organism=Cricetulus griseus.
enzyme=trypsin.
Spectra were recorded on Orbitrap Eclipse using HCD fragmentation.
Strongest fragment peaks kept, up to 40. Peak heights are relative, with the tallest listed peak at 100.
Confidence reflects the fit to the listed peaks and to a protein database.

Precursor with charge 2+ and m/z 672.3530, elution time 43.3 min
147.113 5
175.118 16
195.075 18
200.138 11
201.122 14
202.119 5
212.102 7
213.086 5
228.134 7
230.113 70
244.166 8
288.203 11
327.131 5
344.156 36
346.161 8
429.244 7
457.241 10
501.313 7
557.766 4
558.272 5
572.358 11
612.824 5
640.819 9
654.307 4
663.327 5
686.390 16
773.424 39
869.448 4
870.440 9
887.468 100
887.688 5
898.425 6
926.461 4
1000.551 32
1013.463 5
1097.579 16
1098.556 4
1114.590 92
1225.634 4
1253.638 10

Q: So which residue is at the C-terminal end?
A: Arginine, R.

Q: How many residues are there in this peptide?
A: 12 amino acid residues.

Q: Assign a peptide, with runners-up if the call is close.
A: TQNINSNANVLR, 99%

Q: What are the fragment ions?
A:
y1: 175.12
y2: 288.20
y4: 501.31
y6: 686.39
y7: 773.42
y8: 887.47
y9: 1000.55
y10: 1114.59
b2: 230.11
b3: 344.16
b4: 457.24
y8-H2O: 869.45
y8-NH3: 870.44
y11-NH3: 1225.63
y11-H2O++: 612.82
b2-H2O: 212.10
b2-NH3: 213.09
b3-NH3: 327.13
a2: 202.12
a4: 429.24
int NI-CO: 200.14
int NI: 228.13

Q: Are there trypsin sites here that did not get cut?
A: None present.